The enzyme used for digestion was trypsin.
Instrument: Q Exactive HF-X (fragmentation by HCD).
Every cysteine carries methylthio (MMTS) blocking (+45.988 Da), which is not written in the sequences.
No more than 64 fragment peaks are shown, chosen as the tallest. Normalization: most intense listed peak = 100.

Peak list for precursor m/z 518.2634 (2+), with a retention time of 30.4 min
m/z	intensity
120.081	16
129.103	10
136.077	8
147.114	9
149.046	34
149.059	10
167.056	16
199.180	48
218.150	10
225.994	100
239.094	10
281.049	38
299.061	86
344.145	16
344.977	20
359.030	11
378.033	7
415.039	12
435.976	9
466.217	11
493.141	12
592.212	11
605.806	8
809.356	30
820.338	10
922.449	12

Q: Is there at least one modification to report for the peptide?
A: No.

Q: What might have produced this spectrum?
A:
  ILDDICVAK, 99%

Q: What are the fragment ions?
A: 199.18 = a2+, 809.36 = y7+, 344.15 = int. LDD, 922.45 = y8+, 493.14 = int. DDIC, 466.22 = y4+, 218.15 = y2+, 129.10 = y1-H2O+, 147.11 = y1+

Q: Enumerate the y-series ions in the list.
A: y1, y2, y4, y7 and y8.

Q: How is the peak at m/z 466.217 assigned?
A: The annotation at m/z 466.217 is y4+, which stands for the last 4 residues (CVAK), charge 1+.

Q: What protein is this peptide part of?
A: Lysine--tRNA ligase (KARS1, Q15046), residues 422 to 430.